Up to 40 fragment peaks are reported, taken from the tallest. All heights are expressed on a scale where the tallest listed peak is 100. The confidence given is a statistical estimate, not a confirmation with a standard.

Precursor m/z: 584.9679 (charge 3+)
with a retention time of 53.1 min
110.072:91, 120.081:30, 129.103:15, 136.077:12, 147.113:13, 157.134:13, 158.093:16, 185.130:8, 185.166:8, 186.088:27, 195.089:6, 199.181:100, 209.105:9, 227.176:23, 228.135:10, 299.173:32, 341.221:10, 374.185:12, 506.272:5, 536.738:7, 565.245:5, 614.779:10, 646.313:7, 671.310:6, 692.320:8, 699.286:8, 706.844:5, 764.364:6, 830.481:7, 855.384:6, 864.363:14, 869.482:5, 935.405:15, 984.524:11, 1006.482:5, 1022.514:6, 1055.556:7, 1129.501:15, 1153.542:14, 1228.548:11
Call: LINAIVGHAGDGNFHAF (almost certain)
Theoretical neutral mass: 1751.8744 Da; Explained intensity: 77%; Species: Saccharomyces cerevisiae; Peptide ends: one end was not made by the enzyme
Fragment annotation: a2 199.18; H immonium 110.07; INA internal 299.17; F immonium 120.08; NA internal 186.09; b2 227.18; NA-28 internal 158.09; y11 1129.50; y9 935.41; y8 864.36; AI-28 internal 157.13; y3 374.19; y12 1228.55; IN internal 228.14; y12^2 614.78; b3 341.22; HA internal 209.11; y6 692.32; AI internal 185.13; y10^2 536.74; GH internal 195.09; y14^2 706.84; y11^2 565.25

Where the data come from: This one is from Saccharomyces cerevisiae. Sample details: material: mitochondria; genotype: wild type; method: Orbitrap Exploris 480, DDA positive mode. Digested with trypsin. Fragmentation | HCD.